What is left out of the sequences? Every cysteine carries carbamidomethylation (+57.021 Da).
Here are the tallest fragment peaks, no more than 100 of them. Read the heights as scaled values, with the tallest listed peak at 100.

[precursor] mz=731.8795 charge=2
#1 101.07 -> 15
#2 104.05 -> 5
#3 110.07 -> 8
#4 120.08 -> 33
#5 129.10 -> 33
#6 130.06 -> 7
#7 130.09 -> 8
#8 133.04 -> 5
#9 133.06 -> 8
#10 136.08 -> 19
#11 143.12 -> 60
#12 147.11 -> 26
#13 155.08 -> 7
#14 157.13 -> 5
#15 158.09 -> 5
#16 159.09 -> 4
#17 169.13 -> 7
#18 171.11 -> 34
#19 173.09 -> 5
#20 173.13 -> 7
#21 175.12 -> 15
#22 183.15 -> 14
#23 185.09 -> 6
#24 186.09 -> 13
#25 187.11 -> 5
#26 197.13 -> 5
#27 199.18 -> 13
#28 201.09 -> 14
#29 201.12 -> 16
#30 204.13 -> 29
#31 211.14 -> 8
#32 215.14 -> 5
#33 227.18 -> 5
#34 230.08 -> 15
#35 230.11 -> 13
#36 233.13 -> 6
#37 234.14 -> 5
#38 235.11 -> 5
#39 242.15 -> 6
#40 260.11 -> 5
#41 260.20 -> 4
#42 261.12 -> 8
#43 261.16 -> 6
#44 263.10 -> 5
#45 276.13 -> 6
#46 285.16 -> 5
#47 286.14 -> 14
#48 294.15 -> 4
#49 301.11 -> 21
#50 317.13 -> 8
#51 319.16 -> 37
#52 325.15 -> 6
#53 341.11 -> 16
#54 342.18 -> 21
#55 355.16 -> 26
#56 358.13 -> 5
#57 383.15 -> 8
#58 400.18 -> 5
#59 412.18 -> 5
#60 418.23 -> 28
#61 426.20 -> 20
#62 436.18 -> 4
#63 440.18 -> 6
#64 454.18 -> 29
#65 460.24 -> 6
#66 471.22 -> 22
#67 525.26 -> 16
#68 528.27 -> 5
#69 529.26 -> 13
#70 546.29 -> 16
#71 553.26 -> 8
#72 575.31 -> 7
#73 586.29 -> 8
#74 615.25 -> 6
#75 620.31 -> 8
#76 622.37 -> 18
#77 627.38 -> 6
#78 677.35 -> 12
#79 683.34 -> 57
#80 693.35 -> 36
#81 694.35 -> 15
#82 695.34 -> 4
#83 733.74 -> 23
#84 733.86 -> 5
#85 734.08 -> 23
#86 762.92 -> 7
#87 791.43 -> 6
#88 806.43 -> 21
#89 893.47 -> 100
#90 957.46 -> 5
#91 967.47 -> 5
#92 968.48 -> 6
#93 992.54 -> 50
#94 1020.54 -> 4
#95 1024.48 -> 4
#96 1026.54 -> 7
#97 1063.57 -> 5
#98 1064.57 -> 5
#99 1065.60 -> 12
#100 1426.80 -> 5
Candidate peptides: {"GLDNAVSLFQVDGK": "99%"}
Modifications: none | Molecular formula: C64H103N17O22 | Theoretical neutral mass: 1461.7464 Da | Error: -1.3 ppm | Explained intensity: 53% | Bonds covered: 12 of 13 | Source protein: U3 small nucleolar RNA-associated protein 18 homolog (UTP18, Q9Y5J1) | Organism: Homo sapiens | Neutral mass: 1461.744 Da
Fragment ions: immonium Q = 101.07, immonium F = 120.08, y1-H2O = 129.10, y1-NH3 = 130.09, a2 = 143.12, y1 = 147.11, int NA-CO = 158.09, b2 = 171.11, int SL-CO = 173.13, int NA = 186.09, y2-NH3 = 187.11, int SL = 201.12, y2 = 204.13, int DN = 230.08, int LF = 261.16, int FQ = 276.13, int NAV = 285.16, b3 = 286.14, int DNA = 301.11, y3 = 319.16, b4-NH3 = 383.15, b4 = 400.18, y4 = 418.23, b5 = 471.22, y5-H2O = 528.27, y5-NH3 = 529.26, y5 = 546.29, b6-NH3 = 553.26, y6 = 693.35, y7 = 806.43, y8 = 893.47, y9 = 992.54, y10 = 1063.57, y10 13C = 1064.57

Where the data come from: The specimen is from Homo sapiens. Sample conditions: strain: K562; treatment: none (nuclear proteome); extract: nuclear extract, FASP digest; method: label-free, SAX fractionation; fraction: SAX pH 8. Precursors were fragmented using HCD.